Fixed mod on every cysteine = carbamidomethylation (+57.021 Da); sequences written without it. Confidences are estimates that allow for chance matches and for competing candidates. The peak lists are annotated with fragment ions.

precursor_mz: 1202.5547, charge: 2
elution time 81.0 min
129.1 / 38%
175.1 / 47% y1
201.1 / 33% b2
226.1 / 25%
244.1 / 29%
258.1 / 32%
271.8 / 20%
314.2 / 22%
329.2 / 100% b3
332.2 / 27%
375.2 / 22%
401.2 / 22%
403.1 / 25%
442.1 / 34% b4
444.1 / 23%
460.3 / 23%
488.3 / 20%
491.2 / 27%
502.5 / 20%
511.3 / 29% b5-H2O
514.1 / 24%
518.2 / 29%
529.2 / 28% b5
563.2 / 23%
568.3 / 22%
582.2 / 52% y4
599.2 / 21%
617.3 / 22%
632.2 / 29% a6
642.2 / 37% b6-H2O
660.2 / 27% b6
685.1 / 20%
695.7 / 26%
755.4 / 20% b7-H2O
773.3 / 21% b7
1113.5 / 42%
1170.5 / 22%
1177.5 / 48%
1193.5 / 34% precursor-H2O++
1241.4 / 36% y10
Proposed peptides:
#1 AEQISMIFQDPM(ox)TSLNPYM(ox)R, fairly confident
Modifications: oxidation on M12 and oxidation on M19 | Theoretical neutral mass: 2403.0909 Da | Mass error: +1.6 ppm | Backbone bonds with an ion: 9 of 19 | Precursor neutral mass: 2403.095 Da

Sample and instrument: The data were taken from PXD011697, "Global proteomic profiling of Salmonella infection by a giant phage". The origin of the sample is Salmonella phage SPN3US. Conditions of this sample: material: cells; medium: M9CA medium with glucose. Enzyme: trypsin. Note that the instrument was Orbitrap Fusion Lumos. Fragment tolerance: 0.5 m/z.